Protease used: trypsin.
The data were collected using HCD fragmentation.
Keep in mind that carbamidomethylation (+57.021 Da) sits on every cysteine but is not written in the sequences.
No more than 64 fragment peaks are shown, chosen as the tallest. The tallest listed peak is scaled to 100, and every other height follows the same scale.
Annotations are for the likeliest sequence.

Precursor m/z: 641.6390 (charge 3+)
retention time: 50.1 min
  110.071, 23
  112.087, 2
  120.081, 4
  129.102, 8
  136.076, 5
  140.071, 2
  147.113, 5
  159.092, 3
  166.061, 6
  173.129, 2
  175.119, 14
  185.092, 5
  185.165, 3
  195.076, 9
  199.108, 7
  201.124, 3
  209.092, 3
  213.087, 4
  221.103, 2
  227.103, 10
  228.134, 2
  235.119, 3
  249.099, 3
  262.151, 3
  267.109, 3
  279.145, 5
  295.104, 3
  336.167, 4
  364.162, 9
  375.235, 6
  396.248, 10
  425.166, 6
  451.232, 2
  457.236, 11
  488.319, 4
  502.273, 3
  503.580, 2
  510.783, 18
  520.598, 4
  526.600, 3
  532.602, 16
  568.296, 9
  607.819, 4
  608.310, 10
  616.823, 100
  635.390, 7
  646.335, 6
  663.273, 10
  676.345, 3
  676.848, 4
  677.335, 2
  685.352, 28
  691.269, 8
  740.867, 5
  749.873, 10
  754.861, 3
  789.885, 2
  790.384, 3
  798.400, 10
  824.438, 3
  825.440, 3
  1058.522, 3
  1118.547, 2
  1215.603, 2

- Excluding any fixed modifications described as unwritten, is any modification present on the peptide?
  Yes, this peptide carries cyclisation to pyroglutamate on the N-terminus.

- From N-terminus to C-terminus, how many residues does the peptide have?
  Number of residues: 16.

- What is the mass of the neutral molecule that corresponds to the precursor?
  Take the m/z, subtract 1.00728, multiply what remains by 3, and you get 1921.895 Da.

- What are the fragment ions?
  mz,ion
175.119,y1
262.151,y2
375.235,y3
488.319,y4
635.390,y5
396.248,y6(2+)
510.783,y8(2+)
568.296,y9(2+)
616.823,y10(2+)
685.352,y11(2+)
749.873,y12(2+)
798.400,y13(2+)
532.602,y13(3+)
213.087,b2
425.166,b4
691.269,b6
502.273,y8-NH3(2+)
1215.603,y10-NH3
607.819,y10-H2O(2+)
608.310,y10-NH3(2+)
676.345,y11-H2O(2+)
740.867,y12-H2O(2+)
789.885,y13-NH3(2+)
195.076,b2-H2O
185.092,a2
663.273,a6
173.129,LS-CO internal
199.108,PE-CO internal
201.124,LS internal
209.092,PE-H2O internal
227.103,PE internal
235.119,HP internal
249.099,EH-H2O internal
267.109,EH internal
364.162,PEH internal
110.071,immonium H
112.087,immonium R-NH3
120.081,immonium F
676.848,y11-H2O(2+) 13C
790.384,y13-NH3(2+) 13C

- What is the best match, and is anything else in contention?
  [Gln->pyro-Glu]-QTDPEHPDNDRFILSR [99%]